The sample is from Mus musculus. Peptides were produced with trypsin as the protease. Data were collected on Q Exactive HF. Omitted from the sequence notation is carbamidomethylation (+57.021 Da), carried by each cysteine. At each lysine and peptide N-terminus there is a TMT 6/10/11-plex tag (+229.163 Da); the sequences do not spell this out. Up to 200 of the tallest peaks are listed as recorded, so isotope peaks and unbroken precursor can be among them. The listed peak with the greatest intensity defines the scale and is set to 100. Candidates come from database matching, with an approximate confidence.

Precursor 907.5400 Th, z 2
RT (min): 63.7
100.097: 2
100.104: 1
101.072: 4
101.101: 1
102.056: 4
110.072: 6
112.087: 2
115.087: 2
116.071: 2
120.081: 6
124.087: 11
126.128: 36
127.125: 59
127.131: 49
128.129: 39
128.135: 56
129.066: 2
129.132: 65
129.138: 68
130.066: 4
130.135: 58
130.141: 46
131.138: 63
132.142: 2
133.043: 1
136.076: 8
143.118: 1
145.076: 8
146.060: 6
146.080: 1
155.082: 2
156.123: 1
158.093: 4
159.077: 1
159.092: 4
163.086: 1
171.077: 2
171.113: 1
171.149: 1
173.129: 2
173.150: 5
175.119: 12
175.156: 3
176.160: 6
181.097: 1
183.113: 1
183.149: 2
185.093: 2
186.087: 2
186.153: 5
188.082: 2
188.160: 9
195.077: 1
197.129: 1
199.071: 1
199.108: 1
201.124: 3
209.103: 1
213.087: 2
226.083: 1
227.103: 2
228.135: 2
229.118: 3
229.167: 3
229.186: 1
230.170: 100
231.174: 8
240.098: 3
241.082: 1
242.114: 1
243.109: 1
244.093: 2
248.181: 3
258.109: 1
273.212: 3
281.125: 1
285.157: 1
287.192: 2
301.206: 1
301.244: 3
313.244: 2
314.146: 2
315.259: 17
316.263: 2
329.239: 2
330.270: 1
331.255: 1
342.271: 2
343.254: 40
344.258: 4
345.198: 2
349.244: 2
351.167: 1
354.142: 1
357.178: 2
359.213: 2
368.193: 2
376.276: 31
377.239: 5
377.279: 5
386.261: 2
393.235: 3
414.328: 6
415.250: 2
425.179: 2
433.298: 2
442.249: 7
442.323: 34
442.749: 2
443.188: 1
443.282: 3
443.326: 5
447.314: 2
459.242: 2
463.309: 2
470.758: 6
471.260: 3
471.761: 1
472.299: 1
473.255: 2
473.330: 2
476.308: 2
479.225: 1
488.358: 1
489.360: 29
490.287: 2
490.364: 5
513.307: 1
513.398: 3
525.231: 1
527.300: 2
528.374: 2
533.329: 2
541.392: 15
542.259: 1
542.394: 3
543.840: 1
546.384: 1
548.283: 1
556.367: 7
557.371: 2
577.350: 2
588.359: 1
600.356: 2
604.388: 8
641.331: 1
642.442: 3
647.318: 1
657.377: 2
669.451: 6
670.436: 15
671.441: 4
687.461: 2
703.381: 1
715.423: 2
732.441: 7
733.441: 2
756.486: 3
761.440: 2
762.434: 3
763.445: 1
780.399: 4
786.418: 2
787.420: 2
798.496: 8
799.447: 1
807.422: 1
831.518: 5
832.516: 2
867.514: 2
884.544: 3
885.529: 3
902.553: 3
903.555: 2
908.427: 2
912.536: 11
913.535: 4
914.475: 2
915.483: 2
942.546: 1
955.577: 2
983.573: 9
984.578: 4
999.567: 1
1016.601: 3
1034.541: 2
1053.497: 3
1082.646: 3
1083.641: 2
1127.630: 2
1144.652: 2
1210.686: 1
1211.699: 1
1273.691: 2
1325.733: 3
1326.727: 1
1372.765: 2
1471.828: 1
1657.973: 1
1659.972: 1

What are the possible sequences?
- LVVEQNAVQDLK (strong, 90%)

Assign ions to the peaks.
101.07 -> imm Q, 102.06 -> imm E, 126.13 -> tag reporter, 127.13 -> tag reporter, 127.13 -> tag reporter, 128.13 -> tag reporter, 128.14 -> tag reporter, 129.13 -> tag reporter, 129.14 -> tag reporter, 130.14 -> tag reporter, 130.14 -> tag reporter, 131.14 -> tag reporter, 132.14 -> tag reporter iso1, 143.12 -> AV-28 internal, 158.09 -> NA-28 internal, 171.11 -> AV internal, 186.09 -> NA internal, 201.12 -> VE-28 internal, 228.14 -> VQ internal, 229.12 -> VE internal, 230.17 -> cleaved tag, 231.17 -> cleaved tag iso1, 240.10 -> EQ-18 internal, 243.11 -> QN internal, 244.09 -> QD internal, 258.11 -> EQ internal, 285.16 -> NAV internal, 314.15 -> QNA internal, 315.26 -> a1, 316.26 -> a1 iso1, 343.25 -> b1, 344.26 -> b1 iso1, 357.18 -> VEQ internal, 376.28 -> y1, 377.28 -> y1 iso1, 414.33 -> a2, 442.32 -> b2, 443.19 -> EQNA internal, 489.36 -> y2, 490.36 -> y2 iso1, 513.40 -> a3, 541.39 -> b3, 542.39 -> b3 iso1, 604.39 -> y3, 642.44 -> a4, 670.44 -> b4, 671.44 -> b4 iso1, 715.42 -> y4-17, 732.44 -> y4, 733.44 -> y4 iso1, 798.50 -> b5, 831.52 -> y5, 832.52 -> y5 iso1, 884.54 -> y6-18, 885.53 -> y6-17, 902.55 -> y6, 903.56 -> y6 iso1, 912.54 -> b6, 913.54 -> b6 iso1, 955.58 -> a7, 983.57 -> b7, 984.58 -> b7 iso1, 999.57 -> y7-17, 1016.60 -> y7, 1082.65 -> b8, 1083.64 -> b8 iso1, 1127.63 -> y8-17, 1144.65 -> y8, 1273.69 -> y9, 1325.73 -> b10, 1326.73 -> b10 iso1, 1372.77 -> y10, 1471.83 -> y11

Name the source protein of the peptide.
Pericentrin (Pcnt, P48725), residues 2240 to 2251.

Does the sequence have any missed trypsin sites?
None present.

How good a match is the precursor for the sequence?
Taking 907.5430 as the calculated m/z, the error equals -3.3 ppm.